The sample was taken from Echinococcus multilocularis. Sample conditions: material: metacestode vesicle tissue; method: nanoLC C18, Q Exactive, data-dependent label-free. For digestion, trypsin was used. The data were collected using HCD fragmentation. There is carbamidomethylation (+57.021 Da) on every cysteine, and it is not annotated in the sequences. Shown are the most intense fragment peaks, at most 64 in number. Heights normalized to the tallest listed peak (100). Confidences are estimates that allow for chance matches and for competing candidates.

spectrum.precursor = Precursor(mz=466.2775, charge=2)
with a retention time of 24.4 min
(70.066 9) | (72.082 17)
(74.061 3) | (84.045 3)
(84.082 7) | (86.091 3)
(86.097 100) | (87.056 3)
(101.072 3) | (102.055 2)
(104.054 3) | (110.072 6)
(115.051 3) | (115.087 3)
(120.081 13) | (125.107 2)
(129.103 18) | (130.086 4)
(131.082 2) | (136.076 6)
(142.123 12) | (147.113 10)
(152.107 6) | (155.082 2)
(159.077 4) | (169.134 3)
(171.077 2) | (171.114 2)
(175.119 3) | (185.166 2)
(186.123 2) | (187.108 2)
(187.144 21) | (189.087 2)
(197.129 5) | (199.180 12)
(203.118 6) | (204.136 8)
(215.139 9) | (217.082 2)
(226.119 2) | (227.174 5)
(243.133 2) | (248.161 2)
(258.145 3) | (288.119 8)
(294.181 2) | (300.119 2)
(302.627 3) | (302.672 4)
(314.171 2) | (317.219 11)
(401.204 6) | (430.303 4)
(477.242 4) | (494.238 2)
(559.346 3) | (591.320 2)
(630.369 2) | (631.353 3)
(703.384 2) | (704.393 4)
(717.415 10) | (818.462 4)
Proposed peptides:
#1 LTSAELLGK (99%)
Modifications: none
Calculated mass: 930.5386 Da
Precursor error: +2.0 ppm
Backbone bonds with an ion: 7 of 8
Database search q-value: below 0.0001
Organism: Echinococcus multilocularis
Neutral mass: 930.540 Da
Order not fixed by the main ion series: S3-A4
Peak assignments:
y1: 147.11
y2: 204.14
y3: 317.22
y4: 430.30
y5: 559.35
y7: 717.42
y8: 818.46
b2: 215.14
y1-H2O: 129.10
y1-NH3: 130.09
y2-H2O: 186.12
y2-NH3: 187.11
b2-H2O: 197.13
a2: 187.14
int SA-CO: 131.08
int SA: 159.08
int TS-H2O: 171.08
int LG: 171.11
int TS: 189.09
int LL-CO: 199.18
int LL: 227.17
int EL: 243.13
int SAE: 288.12
int AEL: 314.17
int SAEL: 401.20
Imm-T: 74.06
Imm-E-H2O: 84.05
Imm-K-NH3: 84.08
Imm-L/I: 86.10
Imm-E: 102.06